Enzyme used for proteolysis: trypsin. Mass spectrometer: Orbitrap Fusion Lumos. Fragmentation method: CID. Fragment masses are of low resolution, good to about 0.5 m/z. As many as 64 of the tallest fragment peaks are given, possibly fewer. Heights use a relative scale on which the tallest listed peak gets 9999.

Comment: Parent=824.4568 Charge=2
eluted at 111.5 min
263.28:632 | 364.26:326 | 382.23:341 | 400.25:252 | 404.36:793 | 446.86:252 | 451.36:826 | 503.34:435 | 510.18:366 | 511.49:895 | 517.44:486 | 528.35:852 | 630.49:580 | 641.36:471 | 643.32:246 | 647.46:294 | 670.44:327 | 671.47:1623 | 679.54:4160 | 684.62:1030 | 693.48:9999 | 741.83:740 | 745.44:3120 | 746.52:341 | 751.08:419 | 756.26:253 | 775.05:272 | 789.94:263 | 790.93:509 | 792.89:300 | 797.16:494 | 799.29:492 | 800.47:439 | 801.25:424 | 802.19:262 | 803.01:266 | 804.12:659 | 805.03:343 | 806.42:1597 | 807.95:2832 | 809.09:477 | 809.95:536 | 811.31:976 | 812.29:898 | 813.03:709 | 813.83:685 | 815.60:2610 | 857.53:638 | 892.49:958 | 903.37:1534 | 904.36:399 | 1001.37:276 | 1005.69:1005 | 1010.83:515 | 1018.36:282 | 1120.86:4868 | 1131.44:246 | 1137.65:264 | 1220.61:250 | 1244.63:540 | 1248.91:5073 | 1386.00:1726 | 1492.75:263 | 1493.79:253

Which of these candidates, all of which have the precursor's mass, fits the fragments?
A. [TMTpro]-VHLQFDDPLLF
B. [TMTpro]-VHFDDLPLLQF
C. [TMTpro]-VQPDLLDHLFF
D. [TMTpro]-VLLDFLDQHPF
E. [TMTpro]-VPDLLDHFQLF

Candidate D.

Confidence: almost certain
Labelled peaks: 263.28: y2; 400.25: y3; 528.35: y4; 643.32: y5; 903.37: y7; 1244.63: y10; 404.36: b1; 517.44: b2; 630.49: b3; 745.44: b4; 892.49: b5; 1005.69: b6; 1120.86: b7; 1248.91: b8; 1386.00: b9; 693.48: b9++; 382.23: y3-H2O; 511.49: y4-NH3; 684.62: b9-H2O++; 815.60: prec-H2O++; 746.52: b4 iso1; 904.36: y7 iso1